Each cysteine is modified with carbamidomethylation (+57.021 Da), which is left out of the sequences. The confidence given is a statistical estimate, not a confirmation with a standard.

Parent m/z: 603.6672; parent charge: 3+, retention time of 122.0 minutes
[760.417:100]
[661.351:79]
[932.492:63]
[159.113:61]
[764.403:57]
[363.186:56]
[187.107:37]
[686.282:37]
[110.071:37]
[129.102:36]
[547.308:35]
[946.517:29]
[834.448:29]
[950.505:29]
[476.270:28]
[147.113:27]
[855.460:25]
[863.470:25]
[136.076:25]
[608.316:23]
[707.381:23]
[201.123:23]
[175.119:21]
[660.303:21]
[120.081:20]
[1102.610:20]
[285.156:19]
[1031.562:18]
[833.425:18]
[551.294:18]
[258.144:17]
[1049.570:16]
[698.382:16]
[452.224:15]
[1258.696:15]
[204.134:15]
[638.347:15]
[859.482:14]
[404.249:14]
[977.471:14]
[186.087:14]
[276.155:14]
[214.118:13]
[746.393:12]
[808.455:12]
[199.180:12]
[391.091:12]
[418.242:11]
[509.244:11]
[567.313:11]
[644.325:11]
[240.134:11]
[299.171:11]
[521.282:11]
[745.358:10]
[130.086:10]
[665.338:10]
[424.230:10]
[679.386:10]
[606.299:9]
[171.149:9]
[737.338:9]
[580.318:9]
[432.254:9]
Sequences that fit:
- VSGGLHGVGVSVVNALSKE - 0.99
Modified residues: none | Elemental formula: C78H133N23O26 | Theoretical neutral mass: 1807.9792 Da | Error: +0.3 ppm | Intensity explained: 67% | Observed mass: 1807.980 Da | Residues whose order the peaks leave open: G3-L5, K18-E19
Assignments: 110.071 -> imm(H) | 159.113 -> a2 | 186.087 -> int NA | 187.107 -> b2 | 201.123 -> int LS | 214.118 -> int VN | 258.144 -> y2-H2O | 276.155 -> y2 | 285.156 -> int VNA | 299.171 -> int NAL | 363.186 -> y3 | 476.270 -> y4 | 547.308 -> y5 | 551.294 -> b6 | 580.318 -> a7 | 608.316 -> b7 | 644.325 -> y6-NH3 | 661.351 -> y6 | 679.386 -> a8 | 698.382 -> y14^2 | 707.381 -> b8 | 746.393 -> b9-H2O | 760.417 -> y7 | 764.403 -> b9 | 855.460 -> y18^2 | 859.482 -> y8 | 863.470 -> b10 | 932.492 -> b11-H2O | 946.517 -> y9 | 950.505 -> b11 | 1031.562 -> b12-H2O | 1049.570 -> b12 | 1102.610 -> y11 | 1258.696 -> y13

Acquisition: Cleavage enzyme: trypsin.